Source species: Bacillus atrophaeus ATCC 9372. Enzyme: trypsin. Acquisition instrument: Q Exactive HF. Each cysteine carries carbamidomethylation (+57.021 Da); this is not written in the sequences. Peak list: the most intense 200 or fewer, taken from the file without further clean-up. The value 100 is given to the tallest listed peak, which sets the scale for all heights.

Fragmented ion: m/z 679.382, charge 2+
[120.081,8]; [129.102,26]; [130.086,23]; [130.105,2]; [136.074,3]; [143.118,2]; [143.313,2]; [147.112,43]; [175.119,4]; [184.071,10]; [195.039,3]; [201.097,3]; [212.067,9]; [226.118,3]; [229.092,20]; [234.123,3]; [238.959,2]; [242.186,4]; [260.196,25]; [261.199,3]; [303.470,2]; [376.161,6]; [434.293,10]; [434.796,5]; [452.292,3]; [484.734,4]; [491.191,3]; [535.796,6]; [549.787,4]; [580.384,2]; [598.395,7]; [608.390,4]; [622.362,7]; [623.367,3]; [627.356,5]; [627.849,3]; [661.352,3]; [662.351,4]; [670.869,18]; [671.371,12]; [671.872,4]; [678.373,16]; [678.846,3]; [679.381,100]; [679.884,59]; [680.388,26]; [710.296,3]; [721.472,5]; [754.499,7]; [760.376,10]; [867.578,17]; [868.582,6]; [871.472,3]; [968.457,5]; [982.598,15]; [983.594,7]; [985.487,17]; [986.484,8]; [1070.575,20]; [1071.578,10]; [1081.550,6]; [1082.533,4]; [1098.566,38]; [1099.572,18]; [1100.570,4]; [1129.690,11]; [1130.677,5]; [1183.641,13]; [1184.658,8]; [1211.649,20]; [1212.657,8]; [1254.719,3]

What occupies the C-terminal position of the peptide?
Lysine (K)

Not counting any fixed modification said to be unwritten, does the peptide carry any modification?
No modification to report.

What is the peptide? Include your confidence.
NNFDLRPAGIIK (confidence 0.99)

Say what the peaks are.
m/z 147.112: y1
m/z 260.196: y2
m/z 598.395: y6
m/z 754.499: y7
m/z 867.578: y8
m/z 434.293: y8(2+)
m/z 982.598: y9
m/z 1129.690: y10
m/z 622.362: y11(2+)
m/z 229.092: b2
m/z 376.161: b3
m/z 491.191: b4
m/z 760.376: b6
m/z 985.487: b9
m/z 1098.566: b10
m/z 549.787: b10(2+)
m/z 1211.649: b11
m/z 129.102: y1-H2O
m/z 130.086: y1-NH3
m/z 242.186: y2-H2O
m/z 212.067: b2-NH3
m/z 968.457: b9-NH3
m/z 484.734: b9-NH3(2+)
m/z 1081.550: b10-NH3
m/z 201.097: a2
m/z 1070.575: a10
m/z 670.869: precursor-NH3(2+)
m/z 679.381: precursor(2+)
m/z 226.118: int PAG
m/z 120.081: imm(F)
m/z 130.105: y1-H2O+i
m/z 261.199: y2+i
m/z 434.796: y8(2+)+i
m/z 671.371: precursor-NH3(2+)+i
m/z 671.872: precursor-NH3(2+)+2i
m/z 679.884: precursor(2+)+i
m/z 680.388: precursor(2+)+2i
m/z 868.582: y8+i
m/z 983.594: y9+i
m/z 986.484: b9+i
m/z 1071.578: a10+i
m/z 1099.572: b10+i
m/z 1100.570: b10+2i
m/z 1212.657: b11+i

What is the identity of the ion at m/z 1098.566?
Ion: b10. m/z: 1098.566. Corresponds to the first 10 residues (NNFDLRPAGI), charge 1+.

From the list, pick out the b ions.
b2, b3, b4, b6, b9, b10 and b11.